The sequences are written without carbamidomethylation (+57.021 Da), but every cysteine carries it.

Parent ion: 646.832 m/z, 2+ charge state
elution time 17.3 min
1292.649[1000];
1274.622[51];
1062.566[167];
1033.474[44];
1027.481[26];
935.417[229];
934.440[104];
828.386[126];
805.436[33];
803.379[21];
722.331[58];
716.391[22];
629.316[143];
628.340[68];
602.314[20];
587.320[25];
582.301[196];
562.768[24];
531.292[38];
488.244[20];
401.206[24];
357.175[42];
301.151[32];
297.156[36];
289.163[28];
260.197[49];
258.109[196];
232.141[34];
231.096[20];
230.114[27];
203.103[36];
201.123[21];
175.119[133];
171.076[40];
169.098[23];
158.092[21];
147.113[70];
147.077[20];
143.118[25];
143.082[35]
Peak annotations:
mz,ion
147.113,y1
260.197,y2
805.436,y7
1062.566,y9
231.096,b2
488.244,b4
1033.474,b9
203.103,a2
Assignment: TEKEESTEVLK
Est. probability: 90%
Also possible: none found
Chemical formula: C54H93N13O23 | Calculated mass: 1291.6507 Da | Explained intensity: 13% | Species: Homo sapiens | Neutral mass: 1291.649 Da | Order not shown by the fragments: T1-E2, K3-E4, E5-V9

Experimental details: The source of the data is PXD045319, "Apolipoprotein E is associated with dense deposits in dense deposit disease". Species of origin: Homo sapiens. The study compares the glomerular proteome of two forms of C3 glomerulopathy, dense deposit disease and C3 glomerulonephritis, to explain why deposits appear dense only in dense deposit disease. Glomeruli were laser-microdissected from kidney biopsies of patient cases and controls and analysed by label-free LC-MS/MS. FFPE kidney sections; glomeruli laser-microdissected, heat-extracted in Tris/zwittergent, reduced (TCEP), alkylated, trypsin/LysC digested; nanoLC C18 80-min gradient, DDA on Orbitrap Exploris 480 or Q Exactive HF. Digest: trypsin.